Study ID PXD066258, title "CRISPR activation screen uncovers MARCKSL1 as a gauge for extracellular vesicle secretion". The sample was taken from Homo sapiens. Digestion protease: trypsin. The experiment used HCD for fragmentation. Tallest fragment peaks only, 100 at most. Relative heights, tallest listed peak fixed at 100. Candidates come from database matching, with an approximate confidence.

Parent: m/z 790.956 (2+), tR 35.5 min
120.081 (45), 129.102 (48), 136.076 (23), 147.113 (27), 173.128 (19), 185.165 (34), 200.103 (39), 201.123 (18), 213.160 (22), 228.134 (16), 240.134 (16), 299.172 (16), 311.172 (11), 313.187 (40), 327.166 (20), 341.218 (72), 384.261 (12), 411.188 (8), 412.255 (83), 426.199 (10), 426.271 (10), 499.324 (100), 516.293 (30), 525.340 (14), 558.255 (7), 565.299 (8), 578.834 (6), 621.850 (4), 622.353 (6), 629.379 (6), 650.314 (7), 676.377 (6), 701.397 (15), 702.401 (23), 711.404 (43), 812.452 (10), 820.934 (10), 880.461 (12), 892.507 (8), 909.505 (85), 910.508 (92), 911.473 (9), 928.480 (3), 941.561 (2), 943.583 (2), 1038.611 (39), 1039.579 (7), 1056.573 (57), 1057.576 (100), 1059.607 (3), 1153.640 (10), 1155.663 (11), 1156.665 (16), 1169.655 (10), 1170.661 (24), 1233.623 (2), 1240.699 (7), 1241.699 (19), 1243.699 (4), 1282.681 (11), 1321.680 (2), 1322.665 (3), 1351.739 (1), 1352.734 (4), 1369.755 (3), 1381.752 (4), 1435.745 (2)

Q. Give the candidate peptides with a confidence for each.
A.
1) LVQAIFPTPDPAALK - 0.99

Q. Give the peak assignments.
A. 499.324 is y5; 910.508 is y9 M+1; 909.505 is y9; 412.255 is b4; 341.218 is b3; 1056.573 is y10; 129.102 is y1-H2O; 120.081 is F immonium; 711.404 is y7; 313.187 is int. QAI; 200.103 is int. QA; 185.165 is a2; 147.113 is y1; 213.160 is b2; 299.172 is int. VQA; 228.134 is int. VQ; 240.134 is int. PAA; 525.340 is b5; 384.261 is y4-H2O; 812.452 is y8; 1169.655 is y11; 411.188 is int. PTPD; 565.299 is int. PDPAAL; 1240.699 is y12

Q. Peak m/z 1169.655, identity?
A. The peak at m/z 1169.655 comes from y11, that is, the last 11 residues (IFPTPDPAALK), charge 1+.